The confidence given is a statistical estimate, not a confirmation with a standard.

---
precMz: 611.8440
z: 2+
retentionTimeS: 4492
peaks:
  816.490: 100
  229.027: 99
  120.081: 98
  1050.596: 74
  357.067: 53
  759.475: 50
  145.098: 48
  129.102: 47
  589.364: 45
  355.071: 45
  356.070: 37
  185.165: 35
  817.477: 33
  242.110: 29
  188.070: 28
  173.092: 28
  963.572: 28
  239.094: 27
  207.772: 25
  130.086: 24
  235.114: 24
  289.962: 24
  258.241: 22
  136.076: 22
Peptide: TASFGGITVLTR
How sure: probable
Modifications: none | Formula: C54H91N15O17 | Calculated monoisotopic mass: 1221.6717 Da | Precursor error: +1.4 ppm | Share of listed intensity explained: 48% | Backbone bonds with an ion: 5 of 11 | Neutral mass: 1221.673 Da
Interpreted peaks:
  120.08 imm. F
  145.10 a2
  173.09 b2
  242.11 b3-H2O
  589.36 y5
  759.48 y7
  816.49 y8
  963.57 y9
  1050.60 y10

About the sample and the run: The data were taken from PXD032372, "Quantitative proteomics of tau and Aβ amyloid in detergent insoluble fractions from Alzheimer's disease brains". Source species: Homo sapiens. Conditions of this sample: material: frontal cortex; clinical group: Alzheimer's disease. Proteins were subjected to digestion with trypsin. Fragmentation was carried out by HCD, with Orbitrap Eclipse as the instrument.